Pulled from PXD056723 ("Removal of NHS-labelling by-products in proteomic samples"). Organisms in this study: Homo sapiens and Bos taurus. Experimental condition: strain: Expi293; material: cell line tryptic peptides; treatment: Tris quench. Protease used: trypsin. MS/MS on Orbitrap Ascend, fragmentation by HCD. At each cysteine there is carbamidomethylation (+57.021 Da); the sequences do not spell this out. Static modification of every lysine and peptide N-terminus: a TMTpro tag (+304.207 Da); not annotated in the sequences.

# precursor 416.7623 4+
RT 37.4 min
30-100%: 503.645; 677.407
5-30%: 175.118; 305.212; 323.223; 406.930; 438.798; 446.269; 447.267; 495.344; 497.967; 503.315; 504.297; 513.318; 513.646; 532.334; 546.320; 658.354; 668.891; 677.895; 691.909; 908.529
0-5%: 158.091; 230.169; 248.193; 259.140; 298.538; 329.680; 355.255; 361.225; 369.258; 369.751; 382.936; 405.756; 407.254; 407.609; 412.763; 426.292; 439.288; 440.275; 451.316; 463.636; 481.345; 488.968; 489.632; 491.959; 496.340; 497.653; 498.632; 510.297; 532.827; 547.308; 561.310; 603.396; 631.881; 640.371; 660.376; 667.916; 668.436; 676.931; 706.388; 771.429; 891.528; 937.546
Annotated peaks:
mz,ion
175.118,y1
446.269,y4
561.310,y5
658.354,y6
329.680,y6^2
771.429,y7
369.258,b1^2
298.538,b2^3
406.930,b5^3
463.636,b7^3
158.091,y1-NH3
259.140,y2-NH3
438.798,b2-NH3^2
495.344,b3-NH3^2
305.212,cleaved tag
Potential peptides: {"KRLPDGLTR": "99%"}
Modified residues: only the fixed ones | Molecular formula: C61[13C]14H132N18[15N]4O19 | Theoretical neutral mass: 1663.0390 Da | Precursor error: -11.4 ppm | Explained intensity: 25% | Backbone bonds with an ion: 7 of 8 | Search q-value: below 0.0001 | Observed mass: 1663.020 Da | Residues the ladder does not order: G6-L7